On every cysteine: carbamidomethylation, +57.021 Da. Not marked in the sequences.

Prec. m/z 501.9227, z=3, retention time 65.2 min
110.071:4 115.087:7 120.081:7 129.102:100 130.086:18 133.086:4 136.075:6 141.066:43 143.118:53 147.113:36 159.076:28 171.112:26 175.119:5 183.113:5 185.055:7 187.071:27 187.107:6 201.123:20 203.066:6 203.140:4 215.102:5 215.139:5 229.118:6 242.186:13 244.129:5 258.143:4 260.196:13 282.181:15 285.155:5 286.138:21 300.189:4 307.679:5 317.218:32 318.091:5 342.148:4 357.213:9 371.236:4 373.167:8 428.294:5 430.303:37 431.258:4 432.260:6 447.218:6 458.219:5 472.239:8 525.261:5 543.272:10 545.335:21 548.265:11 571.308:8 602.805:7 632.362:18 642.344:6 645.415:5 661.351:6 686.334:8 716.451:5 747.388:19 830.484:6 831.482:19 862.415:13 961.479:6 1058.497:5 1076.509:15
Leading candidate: ADLKDVDDSDLGLK
Posterior probability: 99%
Modifications: none; Molecular formula: C63H106N16O26; Calculated mass: 1502.7464 Da; Mass error: -0.1 ppm; Residues whose order the peaks leave open: A1-D2, S9-D10
Labelled peaks:
y1 147.113
y2 260.196
y3 317.218
y4 430.303
y6 632.362
y7 747.388
y8 862.415
y9 961.479
y10 1076.509
y11^2 602.805
b2 187.071
b5 543.272
b6 642.344
y1-H2O 129.102
y1-NH3 130.086
y2-H2O 242.186
y3-NH3 300.189
y6-H2O^2 307.679
y9-H2O^2 472.239
y10-H2O 1058.497
b5-H2O 525.261
a2 159.076
internal DLG 286.138
internal DDS 318.091
internal DLK 357.213
internal SDLG 373.167
internal KDVD 458.219

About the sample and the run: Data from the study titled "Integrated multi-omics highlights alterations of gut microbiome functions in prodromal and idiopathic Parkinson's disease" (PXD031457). Conditions of this sample: organism: human gut metagenome; material: feces. Proteins were digested with trypsin. Which instrument? Q Exactive HF.